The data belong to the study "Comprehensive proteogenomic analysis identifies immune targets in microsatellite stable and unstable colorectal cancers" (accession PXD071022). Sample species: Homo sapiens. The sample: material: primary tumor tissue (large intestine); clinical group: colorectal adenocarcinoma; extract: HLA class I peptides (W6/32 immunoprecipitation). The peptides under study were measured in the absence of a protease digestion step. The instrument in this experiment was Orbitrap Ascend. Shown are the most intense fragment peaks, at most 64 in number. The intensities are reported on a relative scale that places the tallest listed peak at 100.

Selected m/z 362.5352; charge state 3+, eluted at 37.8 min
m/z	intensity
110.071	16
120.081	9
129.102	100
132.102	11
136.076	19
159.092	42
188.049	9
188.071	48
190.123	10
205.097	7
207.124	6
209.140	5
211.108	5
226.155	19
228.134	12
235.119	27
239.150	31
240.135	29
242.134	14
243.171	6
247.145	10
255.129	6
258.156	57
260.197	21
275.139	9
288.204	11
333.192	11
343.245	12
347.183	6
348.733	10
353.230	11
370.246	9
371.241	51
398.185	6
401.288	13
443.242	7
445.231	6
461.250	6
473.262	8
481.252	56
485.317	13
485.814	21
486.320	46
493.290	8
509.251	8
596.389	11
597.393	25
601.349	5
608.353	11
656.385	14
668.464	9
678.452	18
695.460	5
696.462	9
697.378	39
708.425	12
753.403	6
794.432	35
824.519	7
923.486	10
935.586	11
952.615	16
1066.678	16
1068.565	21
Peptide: KYPHVQKW 99%
Mods: none
Molecular formula: C53H76N14O11
Theoretical neutral mass: 1084.5818 Da
Precursor error: +1.8 ppm
Explained intensity: 19%
Bond coverage: 5 of 7
Protein: Cytochrome P450 2S1 (CYP2S1, Q96SQ9)
Protein's organism: Homo sapiens
Residues the ladder does not order: K1-Y2, H4-V5
Interpreted peaks: [(205.097, "y1"), (333.192, "y2"), (461.250, "y3"), (697.378, "y5"), (794.432, "y6"), (753.403, "b6"), (443.242, "y3-H2O"), (275.139, "b2-NH3"), (509.251, "b4-NH3"), (255.129, "b4-NH3^2"), (110.071, "immonium H"), (136.076, "immonium Y"), (159.092, "immonium W")]